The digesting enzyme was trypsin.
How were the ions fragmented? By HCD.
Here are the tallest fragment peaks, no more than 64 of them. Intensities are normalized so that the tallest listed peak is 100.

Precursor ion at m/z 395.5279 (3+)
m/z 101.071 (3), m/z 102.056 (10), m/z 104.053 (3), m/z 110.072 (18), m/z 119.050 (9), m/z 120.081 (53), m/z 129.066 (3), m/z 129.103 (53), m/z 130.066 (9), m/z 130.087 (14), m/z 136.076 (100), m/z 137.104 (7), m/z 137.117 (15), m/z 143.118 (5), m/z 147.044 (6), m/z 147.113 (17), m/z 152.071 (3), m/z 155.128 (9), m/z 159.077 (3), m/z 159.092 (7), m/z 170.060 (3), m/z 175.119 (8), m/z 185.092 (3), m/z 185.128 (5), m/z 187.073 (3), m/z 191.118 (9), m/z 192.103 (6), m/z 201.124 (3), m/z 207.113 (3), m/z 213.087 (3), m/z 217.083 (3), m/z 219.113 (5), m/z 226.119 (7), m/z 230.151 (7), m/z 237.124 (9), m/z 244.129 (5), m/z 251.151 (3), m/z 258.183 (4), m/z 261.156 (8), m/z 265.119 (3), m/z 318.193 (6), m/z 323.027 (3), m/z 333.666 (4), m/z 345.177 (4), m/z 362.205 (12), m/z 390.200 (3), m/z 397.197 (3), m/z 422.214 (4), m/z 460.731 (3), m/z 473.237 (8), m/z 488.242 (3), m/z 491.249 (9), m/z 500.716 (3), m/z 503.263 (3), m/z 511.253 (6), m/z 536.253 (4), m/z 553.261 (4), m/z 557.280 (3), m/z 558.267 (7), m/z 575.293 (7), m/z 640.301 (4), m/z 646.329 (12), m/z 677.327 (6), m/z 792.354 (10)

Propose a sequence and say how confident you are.
YTKN(+0.98)WETNK 99%

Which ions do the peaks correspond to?
136.076 immonium Y, 129.103 y_1-H2O, 147.113 y_1, 130.087 y_1-NH3, 362.205 y_3, 102.056 immonium E, 792.354 y_6, 491.249 y_4, 237.124 a_2, 261.156 y_2, 473.237 y_4-H2O, 159.092 immonium W, 677.327 y_5, 511.253 y_8(2+), 244.129 y_2-NH3, 345.177 y_3-NH3, 265.119 b_2, 460.731 y_7(2+)

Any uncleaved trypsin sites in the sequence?
The chain stayed uncut after K3, which makes 1.